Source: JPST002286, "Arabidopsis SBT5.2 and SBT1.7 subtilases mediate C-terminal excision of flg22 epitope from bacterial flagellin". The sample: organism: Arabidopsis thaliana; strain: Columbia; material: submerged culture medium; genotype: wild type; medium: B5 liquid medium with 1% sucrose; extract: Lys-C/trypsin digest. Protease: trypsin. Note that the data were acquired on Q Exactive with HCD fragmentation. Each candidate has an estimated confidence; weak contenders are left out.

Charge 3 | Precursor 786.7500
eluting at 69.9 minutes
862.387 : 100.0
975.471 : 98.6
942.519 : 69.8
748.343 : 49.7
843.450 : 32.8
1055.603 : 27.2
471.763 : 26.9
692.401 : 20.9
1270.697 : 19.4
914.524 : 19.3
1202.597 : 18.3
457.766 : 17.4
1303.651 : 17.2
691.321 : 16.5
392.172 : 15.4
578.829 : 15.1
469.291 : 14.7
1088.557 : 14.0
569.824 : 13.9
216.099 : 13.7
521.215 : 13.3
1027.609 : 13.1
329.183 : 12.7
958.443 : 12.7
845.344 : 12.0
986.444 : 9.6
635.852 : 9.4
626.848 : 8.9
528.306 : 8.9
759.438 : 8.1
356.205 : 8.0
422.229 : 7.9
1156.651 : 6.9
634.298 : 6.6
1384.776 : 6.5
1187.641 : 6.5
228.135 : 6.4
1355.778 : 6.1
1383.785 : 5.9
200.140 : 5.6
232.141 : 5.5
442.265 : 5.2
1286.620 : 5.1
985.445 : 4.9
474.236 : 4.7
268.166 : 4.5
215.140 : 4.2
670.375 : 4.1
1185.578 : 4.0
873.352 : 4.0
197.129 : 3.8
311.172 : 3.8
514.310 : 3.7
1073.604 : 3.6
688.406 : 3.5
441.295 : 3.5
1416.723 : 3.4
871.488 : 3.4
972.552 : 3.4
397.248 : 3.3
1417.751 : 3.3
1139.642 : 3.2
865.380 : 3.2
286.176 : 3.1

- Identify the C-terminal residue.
  R (arginine).

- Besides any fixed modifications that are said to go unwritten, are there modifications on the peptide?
  Yes. Reportable: carbamidomethylation on C21.

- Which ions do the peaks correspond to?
  232.14  y2
392.17  y3
521.22  y4
634.30  y5
691.32  y6
748.34  y7
862.39  y8
975.47  y9
1088.56  y10
1202.60  y11
1303.65  y12
1416.72  y13
356.21  b4
469.29  b5
843.45  b9
422.23  b9++
942.52  b10
471.76  b10++
1055.60  b11
528.31  b11++
1156.65  b12
578.83  b12++
1270.70  b13
635.85  b13++
1383.79  b14
958.44  y9-NH3
1185.58  y11-NH3
1286.62  y12-NH3
569.82  b12-H2O++
626.85  b13-H2O++
441.30  a5
914.52  a10
1027.61  a11
1355.78  a14
197.13  int IT-H2O
200.14  int NI-CO
215.14  int IT
216.10  int TN
228.14  int NI
268.17  int LPG
311.17  int ITN-H2O
329.18  int ITN
442.27  int ITNI
474.24  int PGYGV
1384.78  b14 M+1

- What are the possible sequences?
  AAGRLPGYGVITNIINGGLEC[Carbamidomethyl]GR
Posterior probability: 0.99

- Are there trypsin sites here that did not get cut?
  Yes; the enzyme missed 1, after R4.